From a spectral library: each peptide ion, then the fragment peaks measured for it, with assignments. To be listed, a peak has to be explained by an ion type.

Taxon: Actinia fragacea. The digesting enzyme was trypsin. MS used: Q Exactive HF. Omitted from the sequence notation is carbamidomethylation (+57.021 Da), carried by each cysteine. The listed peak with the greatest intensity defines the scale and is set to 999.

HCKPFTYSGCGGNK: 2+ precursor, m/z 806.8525
110.071	295	immonium H
129.102	191	y1-H2O
261.154	70	y2
270.101	112	a2
289.131	193	internal CK
298.095	851	b2
426.190	187	b3
679.276	80	y7
733.791	82	b13²⁺
842.344	84	y8
943.387	109	y9
1187.510	999	y11
1315.598	274	y12
1475.633	103	y13
Certainty: 0.99